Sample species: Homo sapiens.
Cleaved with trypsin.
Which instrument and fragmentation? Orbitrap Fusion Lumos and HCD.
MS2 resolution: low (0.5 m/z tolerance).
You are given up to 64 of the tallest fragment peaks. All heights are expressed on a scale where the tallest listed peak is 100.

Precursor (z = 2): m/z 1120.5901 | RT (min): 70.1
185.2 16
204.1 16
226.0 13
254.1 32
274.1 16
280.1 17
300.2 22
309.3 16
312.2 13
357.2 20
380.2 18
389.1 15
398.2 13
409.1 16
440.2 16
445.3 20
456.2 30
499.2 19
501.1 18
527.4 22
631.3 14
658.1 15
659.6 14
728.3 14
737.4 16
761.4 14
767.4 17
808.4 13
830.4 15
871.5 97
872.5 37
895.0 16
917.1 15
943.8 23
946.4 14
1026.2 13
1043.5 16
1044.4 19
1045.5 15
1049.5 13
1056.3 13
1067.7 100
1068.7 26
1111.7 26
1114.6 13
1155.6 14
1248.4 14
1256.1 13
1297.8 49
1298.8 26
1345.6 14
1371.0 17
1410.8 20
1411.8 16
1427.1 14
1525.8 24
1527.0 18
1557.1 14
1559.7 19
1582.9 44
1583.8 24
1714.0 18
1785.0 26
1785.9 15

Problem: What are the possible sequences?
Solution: GPVMAAMGDLTEPVPTLDLGKK
How sure: high
Other candidates: none close

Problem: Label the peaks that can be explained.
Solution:
y4	445.3
y8	871.5
y10	1067.7
y12	1297.8
y13	1410.8
y14	1525.8
y15	1582.9
y16	1714.0
y17	1785.0
y20(2+)	1043.5
b3	254.1
b5	456.2
b6	527.4
b7	658.1
b9	830.4
b11	1044.4
a4	357.2
a6	499.2
prec-H2O(2+)	1111.7
y8 13C	872.5
b11 13C	1045.5
y10 13C	1068.7
y12 13C	1298.8
y13 13C	1411.8
y15 13C	1583.8
y17 13C	1785.9

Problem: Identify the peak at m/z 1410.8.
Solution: The ion y13 accounts for m/z 1410.8: the last 13 residues (LTEPVPTLDLGKK), charge 1+.

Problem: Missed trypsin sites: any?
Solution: 1, C-terminal to K21.